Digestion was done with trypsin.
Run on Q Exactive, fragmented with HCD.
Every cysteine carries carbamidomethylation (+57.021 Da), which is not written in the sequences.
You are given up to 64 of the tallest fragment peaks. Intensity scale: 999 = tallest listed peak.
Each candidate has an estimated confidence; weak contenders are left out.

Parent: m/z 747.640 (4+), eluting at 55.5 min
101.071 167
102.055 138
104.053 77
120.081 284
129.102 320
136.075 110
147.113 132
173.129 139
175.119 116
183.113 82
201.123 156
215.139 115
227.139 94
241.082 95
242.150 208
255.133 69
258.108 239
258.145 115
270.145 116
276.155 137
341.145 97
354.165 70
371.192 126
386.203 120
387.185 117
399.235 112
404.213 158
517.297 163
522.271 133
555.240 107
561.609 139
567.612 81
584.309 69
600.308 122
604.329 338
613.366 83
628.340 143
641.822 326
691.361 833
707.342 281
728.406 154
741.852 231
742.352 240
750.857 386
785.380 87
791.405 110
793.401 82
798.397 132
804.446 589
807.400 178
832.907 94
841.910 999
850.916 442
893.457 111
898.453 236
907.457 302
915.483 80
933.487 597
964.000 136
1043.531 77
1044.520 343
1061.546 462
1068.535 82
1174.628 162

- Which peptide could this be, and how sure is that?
  RLESNKPAGDVDMSLSLLQEISSLQEK (prob. 99%)

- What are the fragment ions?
  101.071: immonium Q; 102.055: immonium E; 104.053: immonium M; 129.102: y1-H2O; 147.113: y1; 173.129: int. SL-CO; 183.113: int. SL-H2O; 201.123: int. SL; 242.150: int. LQ; 258.108: int. QE; 258.145: y2-H2O; 276.155: y2; 341.145: int. PAGD; 371.192: int. LQE; 386.203: y3-H2O; 387.185: y3-NH3; 399.235: b3; 404.213: y3; 517.297: y4; 522.271: y9-H2O++; 555.240: int. PAGDVD; 567.612: b16+++; 584.309: b11++; 600.308: b5; 604.329: y5; 641.822: b12++; 691.361: y6; 707.342: b13++; 728.406: b6; 741.852: b14-H2O++; 742.352: b14-NH3++; 750.857: b14++; 798.397: b15-H2O++; 804.446: y7; 807.400: b15++; 841.910: b16-H2O++; 850.916: b16++; 898.453: b17-H2O++; 907.457: b17++; 915.483: y8-H2O; 933.487: y8; 964.000: b18++; 1043.531: y9-H2O; 1044.520: y9-NH3; 1061.546: y9; 1068.535: b10; 1174.628: y10

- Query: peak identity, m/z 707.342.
  Assignment for m/z 707.342: b13++, i.e. the first 13 residues (RLESNKPAGDVDM), charge 2+.

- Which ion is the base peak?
  Ion: b16-H2O++. m/z: 841.910. Corresponds to the first 16 residues (RLESNKPAGDVDMSLS), charge 2+ after loss of water.

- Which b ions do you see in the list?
  b3, b5, b6, b10, b11, b12, b13, b14, b15, b16, b17 and b18.

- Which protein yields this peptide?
  CAP-Gly domain-containing linker protein 1 (CLIP1, P30622), residues 532 to 558.